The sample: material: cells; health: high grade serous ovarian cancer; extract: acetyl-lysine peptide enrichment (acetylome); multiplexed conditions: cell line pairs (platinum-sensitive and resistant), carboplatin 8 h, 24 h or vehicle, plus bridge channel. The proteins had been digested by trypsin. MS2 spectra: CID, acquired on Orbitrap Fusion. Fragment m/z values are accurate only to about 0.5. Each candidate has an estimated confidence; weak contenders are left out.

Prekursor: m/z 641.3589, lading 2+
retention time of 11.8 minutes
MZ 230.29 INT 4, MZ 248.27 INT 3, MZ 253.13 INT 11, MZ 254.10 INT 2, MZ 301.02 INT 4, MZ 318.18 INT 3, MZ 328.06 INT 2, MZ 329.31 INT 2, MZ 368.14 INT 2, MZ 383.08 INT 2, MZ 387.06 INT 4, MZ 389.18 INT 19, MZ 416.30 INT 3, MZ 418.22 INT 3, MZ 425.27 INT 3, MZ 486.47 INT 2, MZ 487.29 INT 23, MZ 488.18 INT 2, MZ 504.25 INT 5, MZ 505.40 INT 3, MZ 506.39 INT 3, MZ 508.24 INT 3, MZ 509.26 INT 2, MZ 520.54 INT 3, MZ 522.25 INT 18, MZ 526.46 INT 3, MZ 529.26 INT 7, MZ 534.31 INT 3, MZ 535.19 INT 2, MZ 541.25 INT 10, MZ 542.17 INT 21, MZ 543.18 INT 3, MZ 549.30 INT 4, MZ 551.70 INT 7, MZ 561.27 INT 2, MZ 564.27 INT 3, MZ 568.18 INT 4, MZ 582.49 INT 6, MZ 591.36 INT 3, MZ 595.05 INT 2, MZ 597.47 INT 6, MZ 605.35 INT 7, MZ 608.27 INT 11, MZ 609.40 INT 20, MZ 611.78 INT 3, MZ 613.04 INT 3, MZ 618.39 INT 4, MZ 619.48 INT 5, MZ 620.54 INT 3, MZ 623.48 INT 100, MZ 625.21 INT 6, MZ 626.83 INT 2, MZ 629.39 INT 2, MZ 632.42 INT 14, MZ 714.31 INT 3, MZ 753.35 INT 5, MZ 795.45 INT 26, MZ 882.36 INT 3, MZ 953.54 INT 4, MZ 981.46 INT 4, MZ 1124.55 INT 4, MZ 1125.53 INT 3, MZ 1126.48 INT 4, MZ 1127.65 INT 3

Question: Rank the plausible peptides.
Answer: (+229.16)-AADK(+42.01)GPAAGPR
P(correct): 99%

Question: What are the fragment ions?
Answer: y6 568.18, y7 625.21, y8 795.45, y10 981.46, b1 301.02, b3 487.29, b5 714.31, b7 882.36, b8 953.54, y7-17 608.27, a4 629.39, precursor-18^2 632.42, b3 M+1 488.18